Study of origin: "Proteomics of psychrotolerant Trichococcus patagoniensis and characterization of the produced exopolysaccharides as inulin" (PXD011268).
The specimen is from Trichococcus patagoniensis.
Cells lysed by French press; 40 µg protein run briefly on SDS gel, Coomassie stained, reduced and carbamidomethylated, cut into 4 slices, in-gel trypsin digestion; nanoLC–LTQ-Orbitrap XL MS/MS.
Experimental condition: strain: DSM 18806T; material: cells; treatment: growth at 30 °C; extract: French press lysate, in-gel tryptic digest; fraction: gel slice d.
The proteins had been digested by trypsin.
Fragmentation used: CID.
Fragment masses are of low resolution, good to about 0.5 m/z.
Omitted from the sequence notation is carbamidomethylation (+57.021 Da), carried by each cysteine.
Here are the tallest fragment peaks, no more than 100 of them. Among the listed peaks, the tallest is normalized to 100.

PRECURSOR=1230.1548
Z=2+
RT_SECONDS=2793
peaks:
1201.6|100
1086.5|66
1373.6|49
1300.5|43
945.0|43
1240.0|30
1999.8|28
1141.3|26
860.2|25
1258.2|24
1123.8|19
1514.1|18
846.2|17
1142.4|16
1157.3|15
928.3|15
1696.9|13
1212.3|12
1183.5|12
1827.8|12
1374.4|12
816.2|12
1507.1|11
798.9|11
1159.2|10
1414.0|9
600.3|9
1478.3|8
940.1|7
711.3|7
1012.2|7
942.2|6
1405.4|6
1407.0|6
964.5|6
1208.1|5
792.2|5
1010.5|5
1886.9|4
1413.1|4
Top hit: LYNQILAETLVDPETGEIIAEK
Assignment confidence: good
Modified residues: none
Molecular formula: C110H179N25O38
Error: +4.4 ppm
Explained intensity: 55%
Backbone bonds with an ion: 8 of 21
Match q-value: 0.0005
Source protein: DNA-directed RNA polymerase subunit beta (rpoB, A0A2T5IJE2)
Residues: 290-311
Taxon: Trichococcus patagoniensis
Observed mass: 2458.295 Da
Order taken from the database: L1-I5, L6-A7, E8-L10, P13-E14, T15-E17, I19-K22
Assigned peaks: b7 at 816.2, y8 at 860.2, b8-17 at 928.3, y10 at 1086.5, b10-18 at 1141.3, b10 at 1159.2, y11-18 at 1183.5, y11 at 1201.6, y12 at 1300.5, b12 at 1373.6, y17 at 1827.8, b17 at 1886.9, b18 at 1999.8